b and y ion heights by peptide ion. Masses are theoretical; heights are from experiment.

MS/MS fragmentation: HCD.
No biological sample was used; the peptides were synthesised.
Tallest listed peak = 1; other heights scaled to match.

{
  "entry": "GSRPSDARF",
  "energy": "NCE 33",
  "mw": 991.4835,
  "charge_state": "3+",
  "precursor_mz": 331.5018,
  "mz": [145.061,151.085,166.086,301.162,322.187,346.672,393.224,424.722,468.238,508.251,595.283,600.274,692.336],
  "intensity": [0.05,0.03,0.11,0.42,0.13,0.11,1.00,0.13,0.16,0.25,0.21,0.04,0.16],
  "assignment": ["b2","b3++","y1","b3","y2","y6++","y3","y7++","y8++","y4","y5","b6","y6"]
}

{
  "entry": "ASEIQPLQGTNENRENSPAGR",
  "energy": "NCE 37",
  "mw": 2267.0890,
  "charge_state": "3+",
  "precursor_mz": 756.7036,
  "mz": [159.076,175.119,232.140,244.135,288.119,303.178,400.230,401.203,443.728,487.262,500.750,529.262,565.271,601.305,622.292,672.816,701.327,730.348,765.356,821.898,870.425,886.449,934.454,934.940,983.467,990.996,1000.492,1047.496,1055.517,1139.569,1243.577,1401.646],
  "intensity": [0.10,0.09,0.02,0.01,0.33,0.01,0.10,0.09,0.01,0.05,0.07,0.01,0.01,0.06,0.03,0.03,0.16,0.04,0.11,0.09,1.00,0.01,0.14,0.12,0.02,0.05,0.01,0.01,0.01,0.01,0.01,0.01],
  "assignment": ["b2","y1","y2","y5++","b3","y3","y4","b4","y8++","y5","y9++","b5","y10++","y6","y11++","y12++","y13++","y7","y14++","y15++","y16++","y8","y17++","b17++","b18++","y18++","y9","b20++","y19++","b11","y11","y13"]
}

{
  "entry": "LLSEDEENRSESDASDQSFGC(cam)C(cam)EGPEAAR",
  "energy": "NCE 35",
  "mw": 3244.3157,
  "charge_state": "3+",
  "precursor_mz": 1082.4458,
  "mz": [175.119,227.175,246.156,314.207,317.193,445.195,446.236,525.211,543.289,553.721,558.277,600.310,627.255,651.794,729.353,752.824,788.342,871.349,889.372,889.383,1049.414,1086.506,1106.435,1158.466,1173.538,1215.488,1253.504,1280.009,1302.581,1323.514,1340.536,1344.530,1389.613,1402.044,1466.565,1468.594,1504.640,1510.081,1566.623,1575.677,1583.621,1662.709,1670.653,1741.690,1777.736],
  "intensity": [0.26,0.32,0.22,0.09,0.33,0.05,0.03,0.05,0.31,0.02,0.03,0.99,0.03,0.02,0.30,0.05,0.02,0.04,0.42,0.42,0.24,0.07,1.00,0.02,0.03,0.05,0.38,0.05,0.13,0.02,0.42,0.06,0.04,0.03,0.04,0.15,0.18,0.22,0.03,0.07,0.05,0.04,0.03,0.05,0.08],
  "assignment": ["y1","b2","y2","b3","y3","y8++","y4","y9++","y5","y10++","b5","y6","y11++","b11++","y7","b13++","b14++","y16++","b16++","y8","y9","b9","y10","y21++","b10","y22++","y11","y23++","b11","b23++","y12","y24++","b12","y25++","y26++","y13","b13","y27++","y28++","b14","y14","b15","y15","y16","b16"]
}

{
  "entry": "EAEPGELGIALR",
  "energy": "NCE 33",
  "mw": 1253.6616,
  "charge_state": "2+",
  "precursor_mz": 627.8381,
  "mz": [175.119,201.087,288.203,321.719,330.130,359.240,463.277,472.324,484.204,527.798,529.346,613.246,642.430,726.330,771.472,828.494,925.547,1054.589,1125.626],
  "intensity": [0.07,0.24,0.04,0.01,0.06,0.15,0.78,0.06,0.01,0.01,0.46,0.01,0.33,0.01,0.10,0.28,1.00,0.04,0.01],
  "assignment": ["y1","b2","y2","y6++","b3","y3","y9++","y4","b5","y10++","y5","b6","y6","b7","y7","y8","y9","y10","y11"]
}

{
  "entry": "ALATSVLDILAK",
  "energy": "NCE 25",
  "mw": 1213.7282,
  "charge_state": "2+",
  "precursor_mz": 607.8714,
  "mz": [147.113,185.128,218.150,256.166,331.234,357.213,386.252,429.768,444.245,444.318,480.292,515.811,543.314,559.345,572.353,656.398,672.429,771.425,771.497,858.529,884.509,959.577,997.593,1030.614,1068.630],
  "intensity": [0.08,0.99,0.19,0.39,0.13,0.21,0.01,0.02,0.06,0.08,0.07,0.08,0.06,0.22,0.03,0.02,0.53,0.04,0.34,0.67,0.05,0.69,0.02,1.00,0.01],
  "assignment": ["y1","b2","y2","b3","y3","b4","y7++","y8++","b5","y4","y9++","y10++","b6","y5","y11++","b7","y6","b8","y7","y8","b9","y9","b10","y10","b11"]
}

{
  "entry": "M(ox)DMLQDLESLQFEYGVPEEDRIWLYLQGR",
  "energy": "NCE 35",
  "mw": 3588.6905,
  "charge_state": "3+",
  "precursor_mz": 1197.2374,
  "mz": [175.119,232.140,263.070,360.199,394.110,473.283,507.194,602.851,635.253,636.346,660.365,724.886,749.430,750.280,837.934,887.468,915.979,935.510,997.510,1048.594,1135.566,1204.695,1299.653,1364.174,1420.716,1674.860],
  "intensity": [0.52,0.18,0.42,0.15,1.00,0.11,0.12,0.41,0.10,0.14,0.17,0.17,0.13,0.10,0.66,0.12,0.22,0.19,0.19,0.20,0.20,0.18,0.29,0.11,0.12,0.11],
  "assignment": ["y1","y2","b2","y3","b3","y4","b4","y9++","b5","y5","y10++","y11++","y6","b6","y13++","y14++","y15++","y7","y16++","y8","y18++","y9","y21++","y22++","y23++","y13"]
}

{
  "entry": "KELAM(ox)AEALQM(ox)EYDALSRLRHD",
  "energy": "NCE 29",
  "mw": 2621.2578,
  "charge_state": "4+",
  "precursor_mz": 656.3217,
  "mz": [134.045,258.145,271.104,295.154,330.673,395.194,430.713,442.266,484.275,541.789,550.595,588.290,589.301,623.320,660.339,687.842,761.359,783.422,789.381,825.389,830.414,860.418,881.931,917.449,973.502,1017.489],
  "intensity": [0.34,0.11,0.20,0.12,0.07,0.18,0.25,0.23,0.45,0.34,0.15,0.13,0.38,0.66,0.37,0.69,1.00,0.10,0.46,0.62,0.12,0.99,0.20,0.24,0.32,0.10],
  "assignment": ["y1","b2","y2","b5++","b6++","b7++","b8++","b4","y8++","y9++","y13+++","y14+++","b5","y10++","b6","y11++","y12++","y6","b7","y13++","b21+++","b8","y14++","y15++","b9","y17++"]
}

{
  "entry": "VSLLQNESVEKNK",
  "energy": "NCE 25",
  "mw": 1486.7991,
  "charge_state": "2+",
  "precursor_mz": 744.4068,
  "mz": [147.113,261.156,300.192,389.251,413.276,518.293,541.334,594.815,651.357,694.873,704.394,784.420,833.436,947.479,1075.538,1099.563,1188.622],
  "intensity": [0.19,0.49,0.63,0.40,0.37,0.35,0.10,0.82,0.97,0.85,0.37,0.14,0.16,0.79,1.00,0.14,0.19],
  "assignment": ["y1","y2","b3","y3","b4","y4","b5","y10++","y11++","y12++","y6","b7","y7","y8","y9","b10","y10"]
}

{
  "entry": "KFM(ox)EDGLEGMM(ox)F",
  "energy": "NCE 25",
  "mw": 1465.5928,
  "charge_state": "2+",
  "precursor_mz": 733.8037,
  "mz": [166.086,276.171,313.122,423.206,444.162,483.715,501.184,512.226,552.249,577.746,630.226,651.264,667.276,743.310,800.332,837.381,915.359,966.424,1023.445,1154.486,1301.521],
  "intensity": [0.07,0.01,1.00,0.07,0.10,0.04,0.21,0.22,0.06,0.18,0.11,0.30,0.13,0.02,0.02,0.30,0.02,0.48,0.51,0.86,0.08],
  "assignment": ["y1","b2","y2","b3","y3","b8++","y4","b9++","b4","b10++","y5","b11++","b5","y6","y7","b7","y8","b8","b9","b10","b11"]
}

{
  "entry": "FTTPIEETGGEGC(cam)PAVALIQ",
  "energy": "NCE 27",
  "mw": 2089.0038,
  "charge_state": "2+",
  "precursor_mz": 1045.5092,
  "mz": [147.076,260.160,350.171,373.245,444.282,543.350,560.308,689.350,711.440,818.393,919.441,976.462,1033.484,1162.526,1171.578,1219.548,1379.578,1547.668,1646.737,1717.774,1830.858],
  "intensity": [0.86,1.00,0.05,0.14,0.24,0.04,0.15,0.21,0.27,0.23,0.16,0.07,0.05,0.25,0.03,0.09,0.77,0.23,0.10,0.12,0.08],
  "assignment": ["y1","y2","b3","y3","y4","y5","b5","b6","y7","b7","b8","b9","b10","b11","y12","b12","b13","b15","b16","b17","b18"]
}

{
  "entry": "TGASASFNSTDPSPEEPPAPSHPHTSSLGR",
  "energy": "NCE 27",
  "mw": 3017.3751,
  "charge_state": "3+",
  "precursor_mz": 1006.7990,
  "mz": [159.076,175.119,230.114,317.146,388.183,588.299,622.283,720.871,785.392,854.448,898.440,990.482,1047.996,1098.519,1142.035,1175.592,1199.057,1272.591,1316.107,1440.734,1578.655],
  "intensity": [0.06,0.08,0.10,0.06,0.06,0.20,0.05,1.00,0.06,0.22,0.29,0.77,0.12,0.14,0.14,0.13,0.22,0.13,0.14,0.14,0.06],
  "assignment": ["b2","y1","b3","b4","b5","y11++","b7","y14++","y15++","y8","y17++","y19++","y20++","y21++","y22++","y11","y23++","y24++","y25++","y14","b16"]
}

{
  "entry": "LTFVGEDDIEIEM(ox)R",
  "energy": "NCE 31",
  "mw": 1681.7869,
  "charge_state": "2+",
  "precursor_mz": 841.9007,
  "mz": [175.119,215.139,322.154,362.207,451.197,461.276,564.281,647.340,661.301,693.324,734.835,762.367,806.408,877.394,921.435,990.478,1036.462,1119.520,1165.504,1222.526,1321.594,1468.662],
  "intensity": [0.15,0.22,0.13,0.18,0.20,0.06,0.17,0.01,0.04,0.25,0.04,0.02,0.17,0.02,0.14,0.01,0.24,0.01,0.14,1.00,0.23,0.08],
  "assignment": ["y1","b2","y2","b3","y3","b4","y4","b6","y11++","y5","y12++","b7","y6","b8","y7","b9","y8","b10","y9","y10","y11","y12"]
}